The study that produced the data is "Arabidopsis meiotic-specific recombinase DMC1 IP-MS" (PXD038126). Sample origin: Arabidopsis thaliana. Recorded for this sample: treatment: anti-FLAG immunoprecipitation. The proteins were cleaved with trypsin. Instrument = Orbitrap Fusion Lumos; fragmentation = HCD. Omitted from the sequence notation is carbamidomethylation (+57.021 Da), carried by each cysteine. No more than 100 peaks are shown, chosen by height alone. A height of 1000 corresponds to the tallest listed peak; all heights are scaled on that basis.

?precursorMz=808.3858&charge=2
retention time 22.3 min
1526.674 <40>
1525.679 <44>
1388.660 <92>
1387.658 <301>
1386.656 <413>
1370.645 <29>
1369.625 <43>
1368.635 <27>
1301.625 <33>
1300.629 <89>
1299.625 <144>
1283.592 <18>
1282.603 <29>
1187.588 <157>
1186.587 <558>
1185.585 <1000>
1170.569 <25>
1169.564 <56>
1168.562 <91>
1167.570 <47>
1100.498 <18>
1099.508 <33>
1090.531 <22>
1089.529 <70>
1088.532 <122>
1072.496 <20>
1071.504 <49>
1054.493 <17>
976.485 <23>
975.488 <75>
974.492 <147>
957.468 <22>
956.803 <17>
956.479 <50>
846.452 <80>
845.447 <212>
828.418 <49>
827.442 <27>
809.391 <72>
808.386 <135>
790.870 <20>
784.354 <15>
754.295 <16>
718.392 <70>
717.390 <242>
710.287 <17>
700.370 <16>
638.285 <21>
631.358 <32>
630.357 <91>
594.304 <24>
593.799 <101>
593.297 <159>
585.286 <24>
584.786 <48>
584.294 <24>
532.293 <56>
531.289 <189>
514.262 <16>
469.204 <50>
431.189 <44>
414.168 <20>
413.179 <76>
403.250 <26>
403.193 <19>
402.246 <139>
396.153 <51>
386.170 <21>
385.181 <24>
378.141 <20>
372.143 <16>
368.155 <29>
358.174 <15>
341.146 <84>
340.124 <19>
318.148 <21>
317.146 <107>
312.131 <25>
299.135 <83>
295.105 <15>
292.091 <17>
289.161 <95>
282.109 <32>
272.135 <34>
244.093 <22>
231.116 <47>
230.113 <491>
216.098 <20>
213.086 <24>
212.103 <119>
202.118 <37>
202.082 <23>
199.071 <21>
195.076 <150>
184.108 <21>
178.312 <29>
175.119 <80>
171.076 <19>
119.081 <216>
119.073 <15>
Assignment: TQSNPNEQSVELNR [high]
Mods: none
Chemical formula: C64H106N22O27
Monoisotopic mass: 1614.7598 Da
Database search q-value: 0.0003
Species: Arabidopsis thaliana
Order not fixed by the main ion series: T1-Q2
Ion assignments: 175.12: y1, 289.16: y2, 402.25: y3, 531.29: y4, 630.36: y5, 717.39: y6, 845.45: y7, 974.49: y8, 1088.53: y9, 1185.59: y10, 593.30: y10²⁺, 1299.63: y11, 1386.66: y12, 230.11: b2, 317.15: b3, 431.19: b4, 272.14: y2-NH3, 514.26: y4-NH3, 827.44: y7-H2O, 828.42: y7-NH3, 956.48: y8-H2O, 957.47: y8-NH3, 1071.50: y9-NH3, 1167.57: y10-H2O, 1168.56: y10-NH3, 584.29: y10-H2O²⁺, 584.79: y10-NH3²⁺, 1282.60: y11-NH3, 1369.63: y12-NH3, 212.10: b2-H2O, 213.09: b2-NH3, 299.14: b3-H2O, 413.18: b4-H2O, 754.30: b7-NH3, 202.12: a2, 403.19: a4, 808.39: parent²⁺, 202.08: internal SN, 216.10: internal QS, 244.09: internal NE, 341.15: internal PNE, 469.20: internal PNEQ, 231.12: b2 iso1, 318.15: b3 iso1, 403.25: y3 iso1, 532.29: y4 iso1, 585.29: y10-NH3²⁺ iso1, 593.80: y10²⁺ iso1, 594.30: y10²⁺ iso2, 631.36: y5 iso1, 718.39: y6 iso1, 846.45: y7 iso1, 975.49: y8 iso1, 976.49: y8 iso2, 1089.53: y9 iso1, 1090.53: y9 iso2, 1169.56: y10-NH3 iso1, 1170.57: y10-NH3 iso2, 1186.59: y10 iso1, 1187.59: y10 iso2, 1300.63: y11 iso1, 1301.63: y11 iso2, 1387.66: y12 iso1, 1388.66: y12 iso2